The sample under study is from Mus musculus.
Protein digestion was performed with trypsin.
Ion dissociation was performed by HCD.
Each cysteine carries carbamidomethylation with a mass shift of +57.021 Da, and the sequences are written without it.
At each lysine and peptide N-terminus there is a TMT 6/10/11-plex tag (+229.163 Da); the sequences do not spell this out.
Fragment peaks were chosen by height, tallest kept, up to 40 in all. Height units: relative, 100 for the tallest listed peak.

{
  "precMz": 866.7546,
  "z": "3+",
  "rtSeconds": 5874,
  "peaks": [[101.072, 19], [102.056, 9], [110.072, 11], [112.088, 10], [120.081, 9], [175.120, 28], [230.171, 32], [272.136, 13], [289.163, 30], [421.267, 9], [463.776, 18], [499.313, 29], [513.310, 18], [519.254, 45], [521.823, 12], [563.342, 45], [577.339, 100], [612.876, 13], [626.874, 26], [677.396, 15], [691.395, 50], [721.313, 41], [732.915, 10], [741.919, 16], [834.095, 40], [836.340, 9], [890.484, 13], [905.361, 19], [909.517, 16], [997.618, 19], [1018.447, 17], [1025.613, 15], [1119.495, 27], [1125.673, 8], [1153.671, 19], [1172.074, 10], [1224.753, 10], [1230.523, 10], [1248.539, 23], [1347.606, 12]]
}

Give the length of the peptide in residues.
20 residues.

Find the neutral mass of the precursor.
2597.242 Da, the result of (m/z minus 1.00728) times 3.

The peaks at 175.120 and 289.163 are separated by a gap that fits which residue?
Spacing 114.043 -> asparagine (N), residue mass 114.043.

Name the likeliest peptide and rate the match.
WRPSIGVQVETIS[Phospho]DSDTENR, 98%

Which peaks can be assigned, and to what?
| m/z | ion |
|---|---|
| 101.072 | Imm-Q |
| 102.056 | Imm-E |
| 112.088 | Imm-R-NH3 |
| 175.120 | y1 |
| 230.171 | tag ion |
| 272.136 | y2-NH3 |
| 289.163 | y2 |
| 463.776 | b6^2+ |
| 513.310 | b7^2+ |
| 519.254 | y4 |
| 577.339 | b8^2+ |
| 626.874 | b9^2+ |
| 691.395 | b10^2+ |
| 721.313 | y6 |
| 732.915 | b11-H2O^2+ |
| 741.919 | b11^2+ |
| 834.095 | p-H3PO4^3+ |
| 836.340 | y7 |
| 890.484 | b14-H3PO4^2+ |
| 905.361 | y8-H3PO4 |
| 909.517 | b6-NH3 |
| 997.618 | a7 |
| 1018.447 | y9-H3PO4 |
| 1025.613 | b7 |
| 1119.495 | y10-H3PO4 |
| 1125.673 | a8 |
| 1153.671 | b8 |
| 1248.539 | y11-H3PO4 |
| 1347.606 | y12-H3PO4 |